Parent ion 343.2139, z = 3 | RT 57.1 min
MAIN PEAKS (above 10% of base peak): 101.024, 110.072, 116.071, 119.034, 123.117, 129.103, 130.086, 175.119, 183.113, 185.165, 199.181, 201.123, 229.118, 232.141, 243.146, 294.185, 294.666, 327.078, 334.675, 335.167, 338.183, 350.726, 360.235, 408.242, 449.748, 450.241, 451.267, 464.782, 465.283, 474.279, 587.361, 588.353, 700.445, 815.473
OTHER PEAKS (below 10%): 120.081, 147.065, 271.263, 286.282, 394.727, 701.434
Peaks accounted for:
ion	m/z
y1 +R	175.119
y2 +G	232.141
y3 +K	360.235
y4 +N	474.279
y5 +I	587.361
y5++	294.185
y6 +L	700.445
y6++	350.726
y7 +D	815.473
y7++	408.242
y8++ +L	464.782
a2	185.165
y8++ isotope	465.283
Putative peptide: VLDLINKGR
ID confidence: high
Precursor mass error: +1.3 ppm
Explained intensity: 38%
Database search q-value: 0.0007
Protein's organism: Mus musculus

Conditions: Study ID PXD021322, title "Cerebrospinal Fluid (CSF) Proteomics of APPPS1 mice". The biological source of the sample is Mus musculus. The sample: material: cerebrospinal fluid; time: adult. For digestion, trypsin was used. The mass spectrometer used was Q Exactive, with HCD as the fragmentation method.